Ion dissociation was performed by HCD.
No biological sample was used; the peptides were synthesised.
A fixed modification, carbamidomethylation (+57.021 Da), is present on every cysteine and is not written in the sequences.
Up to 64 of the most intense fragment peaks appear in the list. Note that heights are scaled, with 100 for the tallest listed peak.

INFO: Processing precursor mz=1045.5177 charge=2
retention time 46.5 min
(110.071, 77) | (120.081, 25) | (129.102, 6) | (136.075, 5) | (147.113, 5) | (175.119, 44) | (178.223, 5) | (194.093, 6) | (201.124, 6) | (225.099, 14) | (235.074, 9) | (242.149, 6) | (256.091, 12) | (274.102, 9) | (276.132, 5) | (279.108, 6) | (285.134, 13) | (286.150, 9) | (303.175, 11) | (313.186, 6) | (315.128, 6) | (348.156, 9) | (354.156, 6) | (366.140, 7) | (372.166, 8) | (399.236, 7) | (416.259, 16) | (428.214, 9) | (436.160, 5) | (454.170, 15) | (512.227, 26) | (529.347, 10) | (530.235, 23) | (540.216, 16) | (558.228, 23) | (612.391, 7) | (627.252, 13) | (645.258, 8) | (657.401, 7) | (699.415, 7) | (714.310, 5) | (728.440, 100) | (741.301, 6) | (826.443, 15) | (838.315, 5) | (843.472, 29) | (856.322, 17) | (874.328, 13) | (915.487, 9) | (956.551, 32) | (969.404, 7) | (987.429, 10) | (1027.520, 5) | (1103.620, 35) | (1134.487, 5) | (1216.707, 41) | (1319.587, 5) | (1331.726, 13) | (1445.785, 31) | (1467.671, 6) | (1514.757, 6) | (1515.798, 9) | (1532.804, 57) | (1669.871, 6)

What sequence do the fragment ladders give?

Precursor record: m/z 1045.5177 | charge 2+ | neutral mass 2089.021 Da.

With water plus a proton (19.018) as the starting point, the y ladder from the C-terminus reads:
y1 175.119: +156.101 = R
y2 303.175: +128.056 = Q
y3 416.259: +113.084 = L/I
y4 529.347: +113.088 = L/I
y5 657.401: +128.054 = Q
y6 728.440: +71.039 = A
y7 843.472: +115.032 = D
y8 956.551: +113.079 = L/I
y9 1103.620: +147.069 = F
y10 1216.707: +113.087 = L/I
y11 1331.726: +115.019 = D
y12 1445.785: +114.059 = N
y13 1532.804: +87.019 = S
y14 1669.871: +137.067 = H
Subtract the last y ion from the whole peptide (MH+): 420.16 = unidentified residues

Starting from a proton (1.007), the b series reads from the N-terminus:
b ion 274.102: +273.095 = possibly C(+57.02) + L/I, or S + W
b ion 558.228: +284.126 = possibly F + H
b ion 645.258: +87.030 = S
b ion 874.328: +229.070 = possibly D + N
b ion 987.429: +113.101 = L/I
b ion 1134.487: +147.058 = F

Joining the ladders at b 274.102 and y 1669.871: 147.06 = F

So far the sequence reads [273.095]FHSNDLFLDAQLLQR, with masses in place of the unread parts. Read L as L or I.

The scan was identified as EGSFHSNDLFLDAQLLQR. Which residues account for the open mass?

EGS accounts for the 273.095 gap (calc. 273.096).
The whole peptide comes to 2089.023 Da, against 2089.021 measured.

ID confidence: 99%
Ion assignments: y1 at 175.12, y2 at 303.18, y3 at 416.26, y4 at 529.35, y5 at 657.40, y6 at 728.44, y7 at 843.47, y8 at 956.55, y9 at 1103.62, y10 at 1216.71, y11 at 1331.73, y12 at 1445.79, y13 at 1532.80, y14 at 1669.87, b3 at 274.10, b5 at 558.23, b6 at 645.26, b8 at 874.33, b9 at 987.43, b10 at 1134.49, y2-17 at 286.15, y3-17 at 399.24, y7-17 at 826.44, y13-17 at 1515.80, b3-18 at 256.09, b5-18 at 540.22, b6-18 at 627.25, b7-18 at 741.30, b8-18 at 856.32, b9-18 at 969.40, a5 at 530.24, int. HS at 225.10, int. QL at 242.15, int. FH at 285.13, int. AQL at 313.19, int. DAQ at 315.13, int. SFH-18 at 354.16, int. SFH at 372.17, int. LDAQ at 428.21, int. HSND at 454.17, imm. H at 110.07, imm. F at 120.08